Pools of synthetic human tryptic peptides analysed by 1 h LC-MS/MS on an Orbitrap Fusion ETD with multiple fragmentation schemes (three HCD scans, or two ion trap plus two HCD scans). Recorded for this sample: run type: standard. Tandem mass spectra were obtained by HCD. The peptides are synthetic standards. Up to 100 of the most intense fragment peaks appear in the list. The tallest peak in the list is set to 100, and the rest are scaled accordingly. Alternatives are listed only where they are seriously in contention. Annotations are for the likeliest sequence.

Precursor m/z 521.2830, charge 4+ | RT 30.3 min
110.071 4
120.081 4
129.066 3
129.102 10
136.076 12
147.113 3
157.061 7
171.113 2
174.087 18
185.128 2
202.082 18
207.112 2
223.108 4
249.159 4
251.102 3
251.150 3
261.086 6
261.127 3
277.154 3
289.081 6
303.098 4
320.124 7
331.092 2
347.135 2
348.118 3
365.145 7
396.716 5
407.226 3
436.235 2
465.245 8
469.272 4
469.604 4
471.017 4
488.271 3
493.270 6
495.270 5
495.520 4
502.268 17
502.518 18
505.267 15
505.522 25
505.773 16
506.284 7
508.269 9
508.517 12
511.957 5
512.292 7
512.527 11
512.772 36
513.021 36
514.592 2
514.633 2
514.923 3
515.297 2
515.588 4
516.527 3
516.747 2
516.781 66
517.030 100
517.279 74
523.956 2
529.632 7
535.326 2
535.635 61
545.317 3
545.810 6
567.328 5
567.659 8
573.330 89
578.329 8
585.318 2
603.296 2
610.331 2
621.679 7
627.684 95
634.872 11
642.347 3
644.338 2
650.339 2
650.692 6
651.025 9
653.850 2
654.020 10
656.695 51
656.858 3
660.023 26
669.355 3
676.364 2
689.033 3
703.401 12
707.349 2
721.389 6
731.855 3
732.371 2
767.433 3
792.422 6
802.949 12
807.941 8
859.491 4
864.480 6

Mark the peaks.
imm(H) at 110.071; internal-AG at 129.066; y(1)-H2O at 129.102; imm(Y) at 136.076; y(1) at 147.113; a(2) at 174.087; internal-LA at 185.128; b(2) at 202.082; internal-SY-CO at 223.108; internal-YL-CO at 249.159; internal-SY at 251.102; internal-HL at 251.150; internal-YL at 277.154; b(3)-H2O at 347.135; b(3)-NH3 at 348.118; b(3) at 365.145; y(7)^2 at 396.716; y(3) at 407.226; y(8)^2 at 465.245; y(12)^3 at 469.272; y(12)^3 isotope at 469.604; y(16)^4 at 471.017; y(13)^3 at 511.957; y(13)^3 isotope at 512.292; p-H2O^4 at 516.781; p-NH3^4 at 517.030; p-NH3^4 isotope at 517.279; y(4) at 535.326; y(14)^3 at 535.635; y(15)^3 at 573.330; y(10)^2 at 578.329; y(16)^3 at 627.684; y(11)^2 at 634.872; y(17)^3 at 656.695; y(12)^2 at 703.401; y(6) at 721.389; y(13)^2 at 767.433; y(7) at 792.422; y(14)^2 at 802.949; y(15)^2 at 859.491

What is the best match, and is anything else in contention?
1) NSYLAQHLIIHAGEKPYK - almost certain